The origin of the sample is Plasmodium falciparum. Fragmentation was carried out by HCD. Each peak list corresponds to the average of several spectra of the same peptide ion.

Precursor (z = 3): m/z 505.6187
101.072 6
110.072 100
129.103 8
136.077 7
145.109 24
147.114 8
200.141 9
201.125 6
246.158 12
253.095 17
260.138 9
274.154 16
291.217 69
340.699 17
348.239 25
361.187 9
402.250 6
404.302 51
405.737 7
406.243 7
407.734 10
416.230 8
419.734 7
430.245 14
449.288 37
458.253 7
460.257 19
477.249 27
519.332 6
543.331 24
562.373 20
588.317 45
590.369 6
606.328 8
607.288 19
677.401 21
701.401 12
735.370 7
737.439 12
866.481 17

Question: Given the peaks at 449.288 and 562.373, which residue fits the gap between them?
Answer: Delta = 113.085; match: leucine or isoleucine (L/I) (residue mass 113.084).

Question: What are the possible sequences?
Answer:
#1 [iTRAQ4plex]-DTVQIHDITGK[iTRAQ4plex] (99%)

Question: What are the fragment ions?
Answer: 101.072 -> imm Q; 110.072 -> imm H; 145.109 -> cleaved tag; 201.125 -> int TV; 253.095 -> int HD; 260.138 -> b1; 291.217 -> y1; 348.239 -> y2; 361.187 -> b2; 407.734 -> y6^2; 419.734 -> b6^2; 449.288 -> y3; 460.257 -> b3; 477.249 -> b7^2; 562.373 -> y4; 588.317 -> b4; 677.401 -> y5; 701.401 -> b5

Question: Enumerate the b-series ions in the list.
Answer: b1, b2, b3, b4, b5, b6 and b7.